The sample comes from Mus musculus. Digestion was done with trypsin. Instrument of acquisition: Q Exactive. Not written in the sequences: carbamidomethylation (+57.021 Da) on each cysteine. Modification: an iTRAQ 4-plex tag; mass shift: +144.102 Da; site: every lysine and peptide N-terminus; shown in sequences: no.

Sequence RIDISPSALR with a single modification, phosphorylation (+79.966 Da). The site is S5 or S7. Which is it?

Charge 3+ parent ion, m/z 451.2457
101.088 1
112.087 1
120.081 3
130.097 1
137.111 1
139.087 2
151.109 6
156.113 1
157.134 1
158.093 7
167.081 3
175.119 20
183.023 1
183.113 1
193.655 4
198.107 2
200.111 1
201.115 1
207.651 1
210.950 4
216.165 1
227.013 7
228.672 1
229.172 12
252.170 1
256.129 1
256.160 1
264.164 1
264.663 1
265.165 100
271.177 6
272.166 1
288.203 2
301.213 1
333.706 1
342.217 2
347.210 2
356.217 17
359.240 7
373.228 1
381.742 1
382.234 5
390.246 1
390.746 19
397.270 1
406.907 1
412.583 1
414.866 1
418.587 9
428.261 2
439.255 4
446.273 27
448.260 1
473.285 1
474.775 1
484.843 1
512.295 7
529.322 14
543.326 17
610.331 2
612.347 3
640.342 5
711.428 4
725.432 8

The site that agrees with y5++ at 272.166, y4+ at 446.273 and y5+ at 543.326 is S5 and not S7. Modified at S5: RIDIS[Phospho]PSALR.

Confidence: very strong, 99%
Labelled peaks:
265.165 b3++
446.273 y4+
175.119 y1+
356.217 b5-H3PO4++
543.326 y5+
529.322 b3+
418.587 p-H3PO4+++
725.432 y7-H3PO4+
512.295 b3-NH3+
359.240 y3+
158.093 y1-NH3+
271.177 y2-NH3+
151.109 b1++
711.428 b5-H3PO4+
612.347 y6-H3PO4+
342.217 y3-NH3+
428.261 y4-H2O+
288.203 y2+
272.166 y5++
256.129 int. PSA
301.213 b1+
112.087 imm. R-NH3
256.160 b3-H2O++
207.651 b2++
448.260 b7-H3PO4++
397.270 b2-NH3+